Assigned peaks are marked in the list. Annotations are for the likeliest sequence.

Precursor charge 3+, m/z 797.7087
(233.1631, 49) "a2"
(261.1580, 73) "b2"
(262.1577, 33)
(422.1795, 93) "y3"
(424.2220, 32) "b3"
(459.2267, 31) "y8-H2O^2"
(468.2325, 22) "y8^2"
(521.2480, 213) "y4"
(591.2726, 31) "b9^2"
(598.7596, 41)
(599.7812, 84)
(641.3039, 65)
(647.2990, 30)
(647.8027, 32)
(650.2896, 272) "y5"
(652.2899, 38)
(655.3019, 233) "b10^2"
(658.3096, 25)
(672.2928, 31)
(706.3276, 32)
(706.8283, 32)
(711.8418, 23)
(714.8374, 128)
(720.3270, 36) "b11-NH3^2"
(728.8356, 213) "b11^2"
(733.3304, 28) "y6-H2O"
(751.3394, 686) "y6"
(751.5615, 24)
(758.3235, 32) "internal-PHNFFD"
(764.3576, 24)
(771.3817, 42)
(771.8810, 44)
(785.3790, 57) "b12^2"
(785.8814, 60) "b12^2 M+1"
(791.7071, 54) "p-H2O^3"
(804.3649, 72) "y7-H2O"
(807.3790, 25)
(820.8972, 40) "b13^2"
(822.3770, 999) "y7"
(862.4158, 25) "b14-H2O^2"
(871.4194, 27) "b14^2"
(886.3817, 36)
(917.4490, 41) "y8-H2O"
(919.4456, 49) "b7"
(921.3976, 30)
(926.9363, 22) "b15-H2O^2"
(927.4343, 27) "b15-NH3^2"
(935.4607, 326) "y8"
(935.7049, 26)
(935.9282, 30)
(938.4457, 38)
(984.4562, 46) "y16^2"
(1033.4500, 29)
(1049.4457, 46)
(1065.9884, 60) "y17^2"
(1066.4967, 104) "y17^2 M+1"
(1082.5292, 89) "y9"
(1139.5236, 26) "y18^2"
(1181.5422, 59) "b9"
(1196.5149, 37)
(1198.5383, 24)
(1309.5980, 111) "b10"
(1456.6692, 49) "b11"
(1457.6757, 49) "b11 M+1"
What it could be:
1. IFYPHNFFDQFLATEVC[Carbamidomethyl]SR, probability 0.99
Modifications: carbamidomethylation on C17 | Precursor error: -4.6 ppm | Backbone bonds with an ion: 12 of 18 | Source protein: Gastric triacylglycerol lipase (LIPF, P07098) | Protein positions: 230-248 | Organism: Homo sapiens

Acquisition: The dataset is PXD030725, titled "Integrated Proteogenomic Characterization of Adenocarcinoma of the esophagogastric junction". Species sampled: Homo sapiens. Conditions of this sample: material: esophagogastric junction tissue. The peptides come from proteins digested with trypsin. Instrument used: autoflex.